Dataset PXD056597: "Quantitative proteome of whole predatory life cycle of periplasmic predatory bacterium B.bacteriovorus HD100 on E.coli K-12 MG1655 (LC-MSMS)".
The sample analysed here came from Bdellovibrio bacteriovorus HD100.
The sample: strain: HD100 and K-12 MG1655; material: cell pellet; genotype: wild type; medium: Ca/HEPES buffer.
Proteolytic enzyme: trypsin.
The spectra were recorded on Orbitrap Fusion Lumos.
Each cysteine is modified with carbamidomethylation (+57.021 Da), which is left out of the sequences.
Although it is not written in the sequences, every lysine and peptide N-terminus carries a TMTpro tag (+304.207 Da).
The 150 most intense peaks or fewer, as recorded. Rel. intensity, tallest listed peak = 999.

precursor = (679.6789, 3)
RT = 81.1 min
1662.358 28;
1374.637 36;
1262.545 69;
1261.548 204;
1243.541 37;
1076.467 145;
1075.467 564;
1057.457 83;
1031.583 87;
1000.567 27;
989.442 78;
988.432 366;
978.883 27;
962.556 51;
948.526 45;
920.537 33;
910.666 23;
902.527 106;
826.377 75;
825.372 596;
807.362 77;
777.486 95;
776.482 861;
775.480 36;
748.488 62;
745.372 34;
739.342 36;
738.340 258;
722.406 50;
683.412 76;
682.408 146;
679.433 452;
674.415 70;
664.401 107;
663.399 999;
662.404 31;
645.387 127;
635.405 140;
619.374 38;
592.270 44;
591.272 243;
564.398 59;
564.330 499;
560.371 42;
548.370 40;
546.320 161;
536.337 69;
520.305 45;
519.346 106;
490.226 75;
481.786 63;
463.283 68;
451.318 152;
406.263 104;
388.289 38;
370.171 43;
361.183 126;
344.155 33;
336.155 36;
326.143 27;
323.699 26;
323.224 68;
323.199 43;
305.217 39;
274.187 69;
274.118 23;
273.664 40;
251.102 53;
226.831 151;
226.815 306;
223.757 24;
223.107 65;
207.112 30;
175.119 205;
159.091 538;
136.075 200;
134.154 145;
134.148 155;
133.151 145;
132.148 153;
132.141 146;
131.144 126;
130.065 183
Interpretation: TGTVLWSYSFTEADR, high
PTMs: only the fixed ones | Elemental formula: C86[13C]7H138N20[15N]2O29 | Explained intensity: 75% | Bonds covered: 13 of 14 | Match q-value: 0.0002 | Observed mass: 2036.015 Da | Order not shown by the fragments: A13-D14
Fragment assignments: b4 663.399, b5 776.482, y7 825.372, y9 1075.467, imm(W) 159.091, b3 564.330, y8 988.432, y6 738.340, y5 591.272, y1 175.119, y10 1261.548, imm(Y) 136.075, b3-H2O 546.320, reporter ion 134.148, reporter ion 132.148, reporter ion 132.141, reporter ion 134.154, y9 13C 1076.467, reporter ion 133.151, a4 635.405, b4-H2O 645.387, reporter ion 131.144, y3 361.183, b4 13C 664.401, b1 406.263, b5 13C 777.486, b7-H2O 1031.583, y9-H2O 1057.457, y8 13C 989.442, y7-H2O 807.362, y4 490.226, y7 13C 826.377, y10 13C 1262.545, a3 536.337, b2 463.283, int(SY-CO) 223.107, a5 748.488, int(SY) 251.102, b6 962.556, y5 13C 592.270, y10-H2O 1243.541, y11 1374.637, y6 13C 739.342, int(SFT) 336.155, y3-NH3 344.155, int(WS) 274.118